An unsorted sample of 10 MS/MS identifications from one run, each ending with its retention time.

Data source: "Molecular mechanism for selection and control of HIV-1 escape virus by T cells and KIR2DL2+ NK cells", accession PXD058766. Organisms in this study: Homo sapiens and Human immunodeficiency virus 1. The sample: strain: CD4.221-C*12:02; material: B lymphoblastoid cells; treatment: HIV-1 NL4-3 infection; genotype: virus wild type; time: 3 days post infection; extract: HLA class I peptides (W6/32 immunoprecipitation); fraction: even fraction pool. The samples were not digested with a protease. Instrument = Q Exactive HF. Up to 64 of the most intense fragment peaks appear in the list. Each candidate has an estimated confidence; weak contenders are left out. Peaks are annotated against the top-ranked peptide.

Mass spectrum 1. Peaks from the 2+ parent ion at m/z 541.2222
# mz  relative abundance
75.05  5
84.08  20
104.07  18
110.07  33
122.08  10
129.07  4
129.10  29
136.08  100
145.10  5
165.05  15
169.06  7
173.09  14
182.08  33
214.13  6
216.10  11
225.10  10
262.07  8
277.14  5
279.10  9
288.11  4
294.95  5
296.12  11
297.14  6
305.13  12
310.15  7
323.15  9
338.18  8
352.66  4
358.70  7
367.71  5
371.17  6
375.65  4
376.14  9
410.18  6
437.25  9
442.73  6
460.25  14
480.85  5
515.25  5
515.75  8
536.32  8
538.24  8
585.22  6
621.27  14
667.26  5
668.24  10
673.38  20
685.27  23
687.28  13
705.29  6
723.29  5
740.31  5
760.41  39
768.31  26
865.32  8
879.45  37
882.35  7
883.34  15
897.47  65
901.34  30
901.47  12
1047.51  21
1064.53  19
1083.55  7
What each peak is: 182.08: y1, 296.12: y2, 173.09: b2, 310.15: b3, 538.24: b5, 685.27: b6, 279.10: y2-NH3, 621.27: b6-CH4SO, 667.26: b6-H2O, 668.24: b6-NH3, 768.31: b7-H2O, 882.35: b8-H2O, 883.34: b8-NH3, 145.10: a2, 323.15: int AHN, 110.07: imm(H), 136.08: imm(Y)
Matches:
1) TAHNNM(ox)TNY [firm, 99%]
tR = 25.9 min

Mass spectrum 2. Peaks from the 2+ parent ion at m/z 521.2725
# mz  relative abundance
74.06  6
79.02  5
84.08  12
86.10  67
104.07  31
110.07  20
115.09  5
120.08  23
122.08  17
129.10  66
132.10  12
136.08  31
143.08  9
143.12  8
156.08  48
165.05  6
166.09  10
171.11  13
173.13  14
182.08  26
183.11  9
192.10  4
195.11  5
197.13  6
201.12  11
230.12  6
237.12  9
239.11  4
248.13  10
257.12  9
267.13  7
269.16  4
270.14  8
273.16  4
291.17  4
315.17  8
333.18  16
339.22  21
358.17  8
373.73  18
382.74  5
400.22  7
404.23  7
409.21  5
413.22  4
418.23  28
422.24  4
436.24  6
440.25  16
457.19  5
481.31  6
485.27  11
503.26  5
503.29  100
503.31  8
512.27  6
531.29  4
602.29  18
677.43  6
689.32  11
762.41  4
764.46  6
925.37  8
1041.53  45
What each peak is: 156.08: y1, 257.12: y2, 358.17: y3, 602.29: y5, 689.32: y6, 409.21: y7^2, 440.25: b4, 239.11: y2-H2O, 422.24: b4-H2O, 197.13: a2, 512.27: precursor-H2O^2, 1041.53: precursor, 74.06: imm(T), 84.08: imm(K-NH3), 86.10: imm(L/I), 110.07: imm(H), 120.08: imm(F)
Matches:
1) (pyro)-QIKSPFTTH [firm, 99%]
tR = 55.0 min

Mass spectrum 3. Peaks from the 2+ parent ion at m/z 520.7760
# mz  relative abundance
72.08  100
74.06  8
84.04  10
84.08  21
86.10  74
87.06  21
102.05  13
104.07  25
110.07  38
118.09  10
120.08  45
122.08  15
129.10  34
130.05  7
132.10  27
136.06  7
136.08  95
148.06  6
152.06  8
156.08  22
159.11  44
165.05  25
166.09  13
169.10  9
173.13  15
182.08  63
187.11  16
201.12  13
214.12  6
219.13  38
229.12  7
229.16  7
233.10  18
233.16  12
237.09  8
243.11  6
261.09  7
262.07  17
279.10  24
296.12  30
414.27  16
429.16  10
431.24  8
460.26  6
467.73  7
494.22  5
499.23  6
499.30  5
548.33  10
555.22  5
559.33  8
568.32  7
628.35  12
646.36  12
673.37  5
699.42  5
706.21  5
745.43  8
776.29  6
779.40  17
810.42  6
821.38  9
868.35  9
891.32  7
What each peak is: 182.08: y1, 296.12: y2, 187.11: b2, 414.27: b4, 646.36: b6, 745.43: b7, 279.10: y2-NH3, 169.10: b2-H2O, 628.35: b6-H2O, 159.11: a2, 460.26: int KVMT, 72.08: imm(V), 74.06: imm(T), 84.08: imm(K-NH3), 87.06: imm(N), 136.08: imm(Y)
Matches:
1) SVKVMTVNY [firm, 99%]
tR = 49.2 min

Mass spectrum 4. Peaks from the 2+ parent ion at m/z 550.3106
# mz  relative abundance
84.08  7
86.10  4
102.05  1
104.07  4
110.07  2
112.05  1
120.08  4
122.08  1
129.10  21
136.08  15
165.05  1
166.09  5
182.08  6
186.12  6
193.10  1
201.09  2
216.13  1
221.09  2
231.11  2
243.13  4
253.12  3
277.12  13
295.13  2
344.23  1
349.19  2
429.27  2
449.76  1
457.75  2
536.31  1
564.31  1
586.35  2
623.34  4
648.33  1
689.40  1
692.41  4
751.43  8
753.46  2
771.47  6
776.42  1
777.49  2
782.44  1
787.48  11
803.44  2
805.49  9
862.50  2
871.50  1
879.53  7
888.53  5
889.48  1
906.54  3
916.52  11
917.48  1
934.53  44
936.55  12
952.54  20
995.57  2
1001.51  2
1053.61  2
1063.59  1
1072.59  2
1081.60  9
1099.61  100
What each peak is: 166.09: y1, 295.13: y2, 536.31: y4, 623.34: y5, 751.43: y6, 879.53: y7, 936.55: y8, 221.09: b2, 349.19: b3, 564.31: b5, 692.41: b6, 805.49: b7, 934.53: b8, 277.12: y2-H2O, 862.50: y7-NH3, 787.48: b7-H2O, 916.52: b8-H2O, 193.10: a2, 777.49: a7, 906.54: a8, 1099.61: precursor, 186.12: int GK, 216.13: int KS, 243.13: int LE, 344.23: int KKS, 84.08: imm(K-NH3), 86.10: imm(L/I), 102.05: imm(E), 120.08: imm(F), 136.08: imm(Y)
Matches:
1) YGKKSKLEF [firm, 99%]
tR = 32.1 min

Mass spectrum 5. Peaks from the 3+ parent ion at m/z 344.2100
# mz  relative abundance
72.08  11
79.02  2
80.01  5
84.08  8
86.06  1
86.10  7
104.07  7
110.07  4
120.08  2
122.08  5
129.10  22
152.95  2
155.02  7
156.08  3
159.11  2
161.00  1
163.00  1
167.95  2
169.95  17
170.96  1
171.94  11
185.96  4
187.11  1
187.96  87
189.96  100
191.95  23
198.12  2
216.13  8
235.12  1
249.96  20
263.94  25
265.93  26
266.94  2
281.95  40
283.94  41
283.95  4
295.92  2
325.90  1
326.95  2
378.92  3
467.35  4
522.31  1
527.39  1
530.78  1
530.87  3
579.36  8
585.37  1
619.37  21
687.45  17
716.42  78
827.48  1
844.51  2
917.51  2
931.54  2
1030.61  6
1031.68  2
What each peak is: 156.08: y1, 522.31: y4, 619.37: y5, 716.42: y6, 844.51: y7, 931.54: y8, 187.11: b2, 235.12: y2-H2O, 827.48: y7-NH3, 159.11: a2, 1030.61: precursor, 72.08: imm(V), 84.08: imm(K-NH3), 86.10: imm(L/I), 110.07: imm(H)
Matches:
1) VSKPPLRPH [firm, 99%]
tR = 27.4 min

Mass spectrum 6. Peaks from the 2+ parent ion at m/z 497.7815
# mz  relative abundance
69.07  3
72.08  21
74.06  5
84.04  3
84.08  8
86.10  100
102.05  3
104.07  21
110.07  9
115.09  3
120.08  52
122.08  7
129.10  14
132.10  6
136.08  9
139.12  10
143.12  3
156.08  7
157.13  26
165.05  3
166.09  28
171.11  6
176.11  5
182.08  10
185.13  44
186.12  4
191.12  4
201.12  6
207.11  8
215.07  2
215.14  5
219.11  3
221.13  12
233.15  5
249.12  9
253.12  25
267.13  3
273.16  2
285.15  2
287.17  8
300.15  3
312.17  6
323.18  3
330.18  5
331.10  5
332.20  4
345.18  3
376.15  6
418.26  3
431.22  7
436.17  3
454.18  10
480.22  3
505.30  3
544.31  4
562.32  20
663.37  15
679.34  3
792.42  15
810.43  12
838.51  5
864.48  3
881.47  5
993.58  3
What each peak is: 132.10: y1, 233.15: y2, 418.26: y4, 505.30: y5, 562.32: y6, 663.37: y7, 810.43: y8, 881.47: y9, 185.13: b2, 332.20: b3, 215.14: y2-H2O, 544.31: y6-H2O, 323.18: y7-H2O^2, 792.42: y8-H2O, 157.13: a2, 186.12: int GK, 191.12: int AF-CO, 219.11: int AF, 221.13: int FT-CO, 249.12: int FT, 273.16: int SGK, 330.18: int GSGK, 74.06: imm(T), 84.08: imm(K-NH3), 86.10: imm(L/I), 120.08: imm(F)
Matches:
1) IAFTGSGKTL [firm, 99%]
tR = 48.5 min

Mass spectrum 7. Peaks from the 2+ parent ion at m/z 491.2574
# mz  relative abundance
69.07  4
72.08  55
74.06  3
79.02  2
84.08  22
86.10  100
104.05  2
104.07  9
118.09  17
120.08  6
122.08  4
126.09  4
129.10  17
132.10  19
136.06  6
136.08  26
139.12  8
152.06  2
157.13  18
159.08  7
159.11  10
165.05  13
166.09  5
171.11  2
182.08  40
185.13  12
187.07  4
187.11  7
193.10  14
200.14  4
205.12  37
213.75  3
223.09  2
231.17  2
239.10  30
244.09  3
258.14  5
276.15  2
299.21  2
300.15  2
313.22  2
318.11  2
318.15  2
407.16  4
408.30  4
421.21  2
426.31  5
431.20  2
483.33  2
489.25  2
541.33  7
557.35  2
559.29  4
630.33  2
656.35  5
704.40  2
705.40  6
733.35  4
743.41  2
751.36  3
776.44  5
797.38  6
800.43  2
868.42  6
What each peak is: 182.08: y1, 239.10: y2, 797.38: y7, 868.42: y8, 185.13: b2, 313.22: b3, 426.31: b4, 557.35: b5, 743.41: b7, 800.43: b8, 407.16: y4-H2O, 408.30: b4-H2O, 157.13: a2, 159.08: int GE-CO, 187.07: int GE, 200.14: int AK, 244.09: int GEG, 318.11: int MGE, 431.20: int LMGE, 84.08: imm(K-NH3), 86.10: imm(L/I), 104.05: imm(M), 136.08: imm(Y)
Matches:
1) IAKLMGEGY [firm, 99%]
tR = 49.0 min

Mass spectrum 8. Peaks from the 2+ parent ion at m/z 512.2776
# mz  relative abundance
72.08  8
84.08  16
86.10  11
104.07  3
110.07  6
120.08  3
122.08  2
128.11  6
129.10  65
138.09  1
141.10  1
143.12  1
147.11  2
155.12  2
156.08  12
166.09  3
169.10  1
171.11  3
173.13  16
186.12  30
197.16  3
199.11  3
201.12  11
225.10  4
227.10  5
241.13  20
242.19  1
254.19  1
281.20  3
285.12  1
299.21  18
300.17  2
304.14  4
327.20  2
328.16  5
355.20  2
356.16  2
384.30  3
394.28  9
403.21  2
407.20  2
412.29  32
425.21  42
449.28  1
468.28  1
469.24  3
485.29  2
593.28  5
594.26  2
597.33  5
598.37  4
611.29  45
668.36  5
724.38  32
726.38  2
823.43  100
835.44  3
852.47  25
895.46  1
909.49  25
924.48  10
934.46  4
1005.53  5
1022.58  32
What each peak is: 156.08: y1, 285.12: y2, 356.16: y3, 469.24: y4, 597.33: y5, 726.38: y6, 823.43: y7, 924.48: y8, 201.12: b2, 403.21: y7-H2O^2, 173.13: a2, 355.20: int PEK, 468.28: int PEKI, 668.36: int PEKIAE, 72.08: imm(V), 84.08: imm(K-NH3), 86.10: imm(L/I), 110.07: imm(H)
Matches:
1) VTPEKIAEH [firm, 99%]
tR = 30.7 min

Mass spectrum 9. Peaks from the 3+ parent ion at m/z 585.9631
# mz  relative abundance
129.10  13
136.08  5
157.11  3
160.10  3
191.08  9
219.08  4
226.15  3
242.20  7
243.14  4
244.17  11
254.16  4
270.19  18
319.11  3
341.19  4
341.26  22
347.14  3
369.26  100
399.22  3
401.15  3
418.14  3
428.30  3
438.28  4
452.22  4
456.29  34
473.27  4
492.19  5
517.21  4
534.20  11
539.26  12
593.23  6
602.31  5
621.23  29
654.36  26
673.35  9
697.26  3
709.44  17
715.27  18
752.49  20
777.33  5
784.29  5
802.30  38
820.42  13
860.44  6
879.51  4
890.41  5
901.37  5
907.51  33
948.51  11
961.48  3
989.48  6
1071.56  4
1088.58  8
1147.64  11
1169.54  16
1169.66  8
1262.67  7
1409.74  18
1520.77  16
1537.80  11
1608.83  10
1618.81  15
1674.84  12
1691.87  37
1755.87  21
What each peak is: 244.17: y2, 473.27: y4, 602.31: y5, 673.35: y6, 820.42: y7, 948.51: y8, 1147.64: y10, 1262.67: y11, 1409.74: y12, 1537.80: y13, 1608.83: y14, 219.08: b2, 347.14: b3, 129.10: y1-H2O, 226.15: y2-H2O, 1520.77: y13-NH3, 191.08: a2, 1755.87: precursor
Matches:
1) M(ox)AQFDAKKFAETQPK [firm, 99%]
tR = 41.0 min

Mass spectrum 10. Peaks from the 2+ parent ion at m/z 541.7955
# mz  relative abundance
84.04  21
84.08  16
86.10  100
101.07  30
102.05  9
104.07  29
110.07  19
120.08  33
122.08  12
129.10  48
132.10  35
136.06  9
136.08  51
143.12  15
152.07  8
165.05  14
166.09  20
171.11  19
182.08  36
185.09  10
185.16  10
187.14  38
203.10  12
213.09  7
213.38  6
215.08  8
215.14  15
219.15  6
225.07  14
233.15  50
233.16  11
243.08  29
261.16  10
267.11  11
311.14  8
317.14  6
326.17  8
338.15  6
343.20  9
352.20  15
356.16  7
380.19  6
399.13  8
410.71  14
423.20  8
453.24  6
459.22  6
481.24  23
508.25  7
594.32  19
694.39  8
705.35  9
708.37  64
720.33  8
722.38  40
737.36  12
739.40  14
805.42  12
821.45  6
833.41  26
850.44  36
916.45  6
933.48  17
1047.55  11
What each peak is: 132.10: y1, 233.15: y2, 215.14: b2, 352.20: b3, 481.24: b4, 594.32: b5, 722.38: b6, 850.44: b7, 343.20: y3-H2O, 705.35: b6-NH3, 833.41: b7-NH3, 933.48: b8-H2O, 187.14: a2, 453.24: a4, 694.39: a6, 380.19: int IHE, 508.25: int HELQ, 84.04: imm(E-H2O), 86.10: imm(L/I), 101.07: imm(Q), 102.05: imm(E), 110.07: imm(H)
Matches:
1) TIHELQQTL [good, 95%]
tR = 48.4 min